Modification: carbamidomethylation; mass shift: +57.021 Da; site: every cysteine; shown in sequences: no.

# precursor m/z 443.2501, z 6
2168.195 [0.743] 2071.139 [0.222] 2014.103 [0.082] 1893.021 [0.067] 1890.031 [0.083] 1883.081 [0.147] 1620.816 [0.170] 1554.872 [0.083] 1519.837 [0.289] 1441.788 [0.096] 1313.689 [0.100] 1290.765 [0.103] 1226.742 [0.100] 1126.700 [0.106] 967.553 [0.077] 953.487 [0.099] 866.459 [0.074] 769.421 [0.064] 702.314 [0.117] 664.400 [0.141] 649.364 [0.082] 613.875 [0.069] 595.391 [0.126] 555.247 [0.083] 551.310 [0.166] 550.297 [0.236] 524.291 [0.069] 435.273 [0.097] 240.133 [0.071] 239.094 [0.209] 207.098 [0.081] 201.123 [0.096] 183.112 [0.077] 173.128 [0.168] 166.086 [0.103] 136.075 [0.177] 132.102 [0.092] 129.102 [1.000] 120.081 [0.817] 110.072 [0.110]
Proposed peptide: LNMKPGMSLKIKGKIHNDVDRFL - near certain
Modified residues: none | Molecular formula: C118H200N34O31S2 | Theoretical neutral mass: 2653.4560 Da | Intensity explained: 47% | Bond coverage: 10 of 22 | Protein's organism: Mus musculus | Residues whose order the peaks leave open: L1-K4, G6-M7, S8-K10, G13-D18, R21-F22
Peak assignments: y1 = 132.102, y3 = 435.273, y4 = 550.297, y5 = 649.364, y11 = 1313.689, y12 = 1441.788, y13 = 1554.872, y16 = 1883.081, y18 = 2071.139, y19 = 2168.195, y13-NH3++ = 769.421, internal SL-CO = 173.128, internal SL-H2O = 183.112, internal SL = 201.123, imm. H = 110.072, imm. F = 120.081

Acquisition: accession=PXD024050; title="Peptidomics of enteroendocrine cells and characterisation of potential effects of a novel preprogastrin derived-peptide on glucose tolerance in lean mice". The sample was obtained from Mus musculus. No enzymatic digestion preceded the measurement of these peptides. Instrument: Q Exactive.